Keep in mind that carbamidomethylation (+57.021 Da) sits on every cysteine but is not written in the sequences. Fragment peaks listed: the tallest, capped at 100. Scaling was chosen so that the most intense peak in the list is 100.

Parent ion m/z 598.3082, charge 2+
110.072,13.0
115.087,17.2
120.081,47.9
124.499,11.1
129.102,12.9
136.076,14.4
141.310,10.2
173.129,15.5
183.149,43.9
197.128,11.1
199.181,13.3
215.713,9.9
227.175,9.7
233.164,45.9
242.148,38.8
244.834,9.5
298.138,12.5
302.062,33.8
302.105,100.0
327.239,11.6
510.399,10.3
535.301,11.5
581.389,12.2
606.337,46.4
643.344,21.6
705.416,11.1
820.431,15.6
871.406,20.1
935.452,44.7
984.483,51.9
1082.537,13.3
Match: LFDDVAVFNR
Reliability: 99%
Could also be: none
Modified residues: none | Formula: C55H82N14O16 | Calculated monoisotopic mass: 1194.6033 Da | Error: -1.2 ppm | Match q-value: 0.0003 | Order not fixed by the main ion series: V7-R10
Fragment matches: y4 = 535.301, y5 = 606.337, y6 = 705.416, y7 = 820.431, y8 = 935.452, y9 = 1082.537, a2 = 233.164, Imm-F = 120.081

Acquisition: Sample conditions: organism: Liquorilactobacillus hordei; strain: TMW 1.1822; material: whole culture cells; treatment: none (single culture); time: 10 hour; medium: water kefir medium. Digestion was done with trypsin. Fragmentation: HCD; instrument: Q Exactive HF.